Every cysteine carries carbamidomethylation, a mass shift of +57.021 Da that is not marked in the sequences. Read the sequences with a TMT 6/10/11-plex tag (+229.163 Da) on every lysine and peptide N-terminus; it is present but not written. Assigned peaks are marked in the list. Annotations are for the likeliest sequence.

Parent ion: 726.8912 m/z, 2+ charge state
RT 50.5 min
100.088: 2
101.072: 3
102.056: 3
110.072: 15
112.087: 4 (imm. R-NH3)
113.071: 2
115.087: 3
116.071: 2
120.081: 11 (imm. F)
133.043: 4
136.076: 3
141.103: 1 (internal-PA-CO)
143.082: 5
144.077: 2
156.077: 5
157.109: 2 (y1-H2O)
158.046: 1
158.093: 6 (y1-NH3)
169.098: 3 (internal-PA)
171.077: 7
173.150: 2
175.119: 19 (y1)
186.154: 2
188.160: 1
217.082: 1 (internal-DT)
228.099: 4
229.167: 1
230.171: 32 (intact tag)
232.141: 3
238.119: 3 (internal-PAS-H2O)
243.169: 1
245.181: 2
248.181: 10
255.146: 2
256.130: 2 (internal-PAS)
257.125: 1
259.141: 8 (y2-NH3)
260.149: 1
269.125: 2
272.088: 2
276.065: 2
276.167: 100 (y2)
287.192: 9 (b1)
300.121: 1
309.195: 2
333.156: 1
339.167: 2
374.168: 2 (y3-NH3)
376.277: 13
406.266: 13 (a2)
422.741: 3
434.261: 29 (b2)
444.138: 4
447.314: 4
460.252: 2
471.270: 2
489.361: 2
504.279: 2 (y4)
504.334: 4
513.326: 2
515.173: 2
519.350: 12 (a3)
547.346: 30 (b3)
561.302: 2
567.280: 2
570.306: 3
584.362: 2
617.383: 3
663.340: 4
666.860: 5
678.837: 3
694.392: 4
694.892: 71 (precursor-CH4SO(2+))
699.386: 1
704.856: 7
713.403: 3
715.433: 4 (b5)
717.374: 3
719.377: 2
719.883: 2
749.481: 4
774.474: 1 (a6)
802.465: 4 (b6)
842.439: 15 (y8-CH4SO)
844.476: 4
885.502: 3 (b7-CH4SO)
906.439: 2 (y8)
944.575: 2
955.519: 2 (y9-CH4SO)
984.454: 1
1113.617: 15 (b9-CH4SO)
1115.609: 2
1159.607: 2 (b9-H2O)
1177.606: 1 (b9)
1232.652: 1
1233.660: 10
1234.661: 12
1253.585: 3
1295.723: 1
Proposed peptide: GFIPASM(+15.99)IDTR
Estimated confidence: confident, 99%
Modified residues: oxidation on M7 | Precursor error: +2.3 ppm | Intensity explained: 65% | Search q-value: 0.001 | Observed mass: 1451.768 Da | Order not fixed by the main ion series: P4-A5, I8-D9

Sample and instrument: Proteolysis: trypsin. Instrument and fragmentation method: Q Exactive, HCD.